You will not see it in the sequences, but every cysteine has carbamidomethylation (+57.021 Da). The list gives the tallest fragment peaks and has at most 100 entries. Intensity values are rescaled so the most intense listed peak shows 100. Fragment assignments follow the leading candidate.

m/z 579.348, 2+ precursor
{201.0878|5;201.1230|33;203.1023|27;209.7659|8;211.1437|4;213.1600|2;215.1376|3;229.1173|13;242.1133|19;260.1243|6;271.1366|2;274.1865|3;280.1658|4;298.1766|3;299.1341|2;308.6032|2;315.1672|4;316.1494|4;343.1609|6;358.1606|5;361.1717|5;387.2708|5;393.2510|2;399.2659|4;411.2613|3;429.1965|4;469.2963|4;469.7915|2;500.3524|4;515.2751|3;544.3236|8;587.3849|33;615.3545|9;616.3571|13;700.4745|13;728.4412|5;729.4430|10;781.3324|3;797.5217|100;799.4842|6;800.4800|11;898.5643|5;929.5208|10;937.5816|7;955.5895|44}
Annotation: 274.19 is y2; 387.27 is y3; 500.35 is y4; 587.38 is y5; 700.47 is y6; 797.52 is y7; 399.27 is y7++; 898.56 is y8; 955.59 is y9; 203.10 is b2; 260.12 is b3; 361.17 is b4; 937.58 is y9-H2O; 469.30 is y9-H2O++; 469.79 is y9-NH3++; 242.11 is b3-H2O; 343.16 is b4-H2O; 201.12 is int. IS; 211.14 is int. PI; 213.16 is int. LV; 280.17 is int. PIS-H2O; 298.18 is int. PIS; 411.26 is int. PISI
First choice: TTGTPISILVR
Assignment confidence: 99%
Chemical formula: C51H92N14O16; Theoretical neutral mass: 1156.6816 Da; Bond coverage: 8 of 10; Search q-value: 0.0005; Stretches of unproven order: V10-R11

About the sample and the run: Organisms in this study: Synechococcus sp. and Picosynechococcus sp. PCC 7002. Sample details: strain: PCC 7002; material: cells; medium: A+ medium, 37 °C, continuous light; treatment: biotin-phenol 2.5 mM 30 min then H2O2 10 mM 1 min (APEX2 labelling); extract: streptavidin enrichment of biotinylated proteins, on-bead trypsin digest. enzyme=trypsin. For these measurements the instrument was Q Exactive HF-X. Processing: isotope clusters collapsed and converted to charge 1; other peaks left as measured.